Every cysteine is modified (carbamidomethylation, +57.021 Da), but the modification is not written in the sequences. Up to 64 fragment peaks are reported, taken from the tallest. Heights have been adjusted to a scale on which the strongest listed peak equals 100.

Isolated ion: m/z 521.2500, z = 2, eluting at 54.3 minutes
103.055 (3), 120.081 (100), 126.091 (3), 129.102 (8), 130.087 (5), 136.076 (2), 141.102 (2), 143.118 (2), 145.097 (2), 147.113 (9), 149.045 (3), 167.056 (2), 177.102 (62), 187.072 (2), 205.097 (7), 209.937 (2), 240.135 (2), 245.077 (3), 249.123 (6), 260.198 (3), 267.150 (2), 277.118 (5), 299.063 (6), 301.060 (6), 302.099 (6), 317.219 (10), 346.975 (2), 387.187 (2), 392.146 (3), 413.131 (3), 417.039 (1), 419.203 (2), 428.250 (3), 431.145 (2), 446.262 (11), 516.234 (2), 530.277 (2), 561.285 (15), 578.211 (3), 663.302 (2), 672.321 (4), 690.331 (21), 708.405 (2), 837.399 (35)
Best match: GFFEDEGIK
Chance of being right: 0.99
Lower-ranked matches: none in contention
PTMs: none
Formula: C48H68N10O16
Error: +3.8 ppm
Explained intensity: 85%
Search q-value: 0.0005
Precursor neutral mass: 1040.485 Da
Stretches of unproven order: G1-F2
Interpreted peaks: imm F at 120.08; y1-H2O+ at 129.10; y1-NH3+ at 130.09; y1+ at 147.11; a2+ at 177.10; int EG at 187.07; b2+ at 205.10; int ED at 245.08; int FE-CO at 249.12; y2+ at 260.20; int FE at 277.12; int DEG at 302.10; y3+ at 317.22; int FED at 392.15; y7++ at 419.20; y4-H2O+ at 428.25; y4+ at 446.26; y5+ at 561.29; y6-H2O+ at 672.32; y6+ at 690.33; y7+ at 837.40

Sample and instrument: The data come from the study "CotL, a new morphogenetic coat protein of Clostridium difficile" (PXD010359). The biological material was derived from Clostridioides difficile 630. Recorded for this sample: strain: 630; material: spores; extract: total spore proteins, urea 8 M. Protease: trypsin. Mass spectrometer Q Exactive HF, fragmentation HCD.